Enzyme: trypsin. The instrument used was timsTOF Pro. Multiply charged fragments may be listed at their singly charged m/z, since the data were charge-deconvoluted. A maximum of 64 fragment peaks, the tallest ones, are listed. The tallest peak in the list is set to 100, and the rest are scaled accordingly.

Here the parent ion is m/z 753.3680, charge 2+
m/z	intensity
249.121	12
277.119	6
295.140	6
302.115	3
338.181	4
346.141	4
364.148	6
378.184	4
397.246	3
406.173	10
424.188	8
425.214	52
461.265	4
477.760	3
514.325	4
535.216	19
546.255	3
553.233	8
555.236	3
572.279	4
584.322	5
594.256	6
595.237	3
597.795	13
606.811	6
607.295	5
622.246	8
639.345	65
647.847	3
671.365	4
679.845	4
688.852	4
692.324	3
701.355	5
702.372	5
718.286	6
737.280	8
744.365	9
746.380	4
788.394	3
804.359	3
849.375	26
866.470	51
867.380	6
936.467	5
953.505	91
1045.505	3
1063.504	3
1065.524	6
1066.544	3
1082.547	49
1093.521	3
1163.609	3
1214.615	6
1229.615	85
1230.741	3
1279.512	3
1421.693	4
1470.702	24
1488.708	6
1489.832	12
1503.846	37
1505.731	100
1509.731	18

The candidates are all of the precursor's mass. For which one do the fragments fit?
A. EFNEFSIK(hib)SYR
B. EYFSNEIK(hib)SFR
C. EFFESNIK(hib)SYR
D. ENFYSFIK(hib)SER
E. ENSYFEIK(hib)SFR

EFFESNIK(hib)SYR, choice C.

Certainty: strong
Explained peaks:
- p, 1505.731
- y7, 953.505
- y9, 1229.615
- y4, 639.345
- y3, 425.214
- y6, 866.470
- y8, 1082.547
- b7-H2O, 849.375
- b4-H2O, 535.216
- a2, 249.121
- b3-H2O, 406.173
- p-H2O²⁺, 744.365
- b5-H2O, 622.246
- b4, 553.233
- b6-NH3, 737.280
- b3, 424.188
- b2, 277.119
- internal-FES, 364.148
- b7, 867.380
- y8-NH3, 1065.524
- y7-NH3, 936.467
- internal-FES-H2O, 346.141
- y2, 338.181
- y10-H2O²⁺, 679.845
- y10²⁺, 688.852
- b8-H2O, 1063.504